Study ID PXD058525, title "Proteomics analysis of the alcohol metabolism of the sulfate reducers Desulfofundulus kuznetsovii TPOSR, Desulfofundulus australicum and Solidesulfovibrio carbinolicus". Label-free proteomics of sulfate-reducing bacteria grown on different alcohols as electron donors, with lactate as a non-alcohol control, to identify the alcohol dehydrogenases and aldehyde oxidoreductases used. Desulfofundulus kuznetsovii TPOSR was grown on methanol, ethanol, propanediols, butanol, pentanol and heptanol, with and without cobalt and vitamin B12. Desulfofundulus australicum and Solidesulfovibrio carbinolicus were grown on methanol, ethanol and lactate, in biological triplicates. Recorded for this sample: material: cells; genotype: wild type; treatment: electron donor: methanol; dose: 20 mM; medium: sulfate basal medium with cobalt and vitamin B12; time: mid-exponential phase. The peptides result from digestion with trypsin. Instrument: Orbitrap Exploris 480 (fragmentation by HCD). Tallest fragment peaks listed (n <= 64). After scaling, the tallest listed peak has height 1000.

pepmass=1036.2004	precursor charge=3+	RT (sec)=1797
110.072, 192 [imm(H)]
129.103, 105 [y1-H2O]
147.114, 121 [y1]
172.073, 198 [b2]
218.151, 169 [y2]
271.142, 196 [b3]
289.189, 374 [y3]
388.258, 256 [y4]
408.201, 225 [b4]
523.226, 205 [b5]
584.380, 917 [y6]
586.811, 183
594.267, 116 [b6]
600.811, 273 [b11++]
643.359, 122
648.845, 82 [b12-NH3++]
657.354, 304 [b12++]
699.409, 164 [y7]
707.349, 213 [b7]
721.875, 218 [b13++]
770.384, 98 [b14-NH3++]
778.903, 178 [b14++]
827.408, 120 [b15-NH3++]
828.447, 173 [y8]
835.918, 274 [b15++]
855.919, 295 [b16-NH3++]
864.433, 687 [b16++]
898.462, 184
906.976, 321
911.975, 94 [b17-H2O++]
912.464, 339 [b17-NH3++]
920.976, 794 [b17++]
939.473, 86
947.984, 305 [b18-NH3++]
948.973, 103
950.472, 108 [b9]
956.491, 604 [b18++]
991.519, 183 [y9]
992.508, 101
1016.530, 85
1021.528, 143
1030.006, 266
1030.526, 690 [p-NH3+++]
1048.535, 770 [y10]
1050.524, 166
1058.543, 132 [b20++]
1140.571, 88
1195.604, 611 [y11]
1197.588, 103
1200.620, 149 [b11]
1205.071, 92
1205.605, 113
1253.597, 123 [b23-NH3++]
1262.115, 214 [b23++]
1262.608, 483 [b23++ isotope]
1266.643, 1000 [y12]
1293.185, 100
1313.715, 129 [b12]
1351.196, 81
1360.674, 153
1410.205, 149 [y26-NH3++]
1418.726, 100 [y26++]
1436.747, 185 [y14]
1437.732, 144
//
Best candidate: NGVHDALKDHLIENNGIAFGYEDPVVAAK
Match probability: 99%
Lower-ranked matches: none found
Mods: none
Molecular formula: C138H212N38O44
Mass error: +8.8 ppm
Bond coverage: 24 of 28
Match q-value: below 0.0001
Observed mass: 3105.579 Da